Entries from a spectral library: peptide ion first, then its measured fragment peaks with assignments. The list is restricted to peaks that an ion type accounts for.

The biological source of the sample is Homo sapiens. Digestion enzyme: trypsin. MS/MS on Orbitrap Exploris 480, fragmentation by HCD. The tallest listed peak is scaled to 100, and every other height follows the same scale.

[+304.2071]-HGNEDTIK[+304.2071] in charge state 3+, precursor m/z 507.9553
{110.071, 19} (imm H) | {172.072, 8} (GN internal) |
{217.082, 3} (DT internal) | {221.640, 47} (b1(2+)) |
{244.093, 4} (NE internal) | {250.151, 25} (b2(2+)) |
{298.167, 3} (b3-H2O(2+)) | {305.214, 25} (tag ion) |
{307.172, 52} (b3(2+)) | {362.689, 4} (b4-H2O(2+)) |
{363.180, 8} (b4-NH3(2+)) | {371.693, 24} (b4(2+)) |
{414.278, 17} (a1) | {420.203, 7} (b5-H2O(2+)) |
{420.693, 15} (b5-NH3(2+)) | {429.207, 35} (b5(2+)) |
{442.273, 33} (b1) | {451.320, 100} (y1) |
{470.725, 15} (b6-H2O(2+)) | {479.730, 3} (b6(2+)) |
{499.295, 15} (b2) | {564.404, 31} (y2) |
{613.337, 11} (b3) | {665.452, 12} (y3) |
{742.381, 4} (b4) | {780.478, 7} (y4) |
{857.414, 15} (b5) | {940.443, 3} (b6-H2O)
Reliability: 0.99

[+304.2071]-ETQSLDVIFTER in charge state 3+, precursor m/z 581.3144
{120.081, 78} (imm F) | {158.092, 22} (y1-NH3) |
{175.119, 100} (y1) | {287.135, 16} (y2-NH3) |
{304.161, 18} (y2) | {305.214, 99} (tag ion) |
{316.150, 22} (SLD internal) | {388.183, 18} (y3-NH3) |
{405.208, 19} (y3) | {406.262, 15} (a1) |
{434.257, 97} (b1) | {517.293, 29} (b2-H2O) |
{535.251, 18} (y4-NH3) | {535.304, 63} (b2) |
{552.277, 92} (y4) | {635.364, 16} (a3) |
{663.363, 65} (b3) | {665.362, 80} (y5) |
{732.385, 64} (b4-H2O) | {750.396, 53} (b4) |
{764.434, 46} (y6) | {879.457, 83} (y7) |
{978.505, 54} (b6) | {1079.574, 15} (y9)
Reliability: 0.99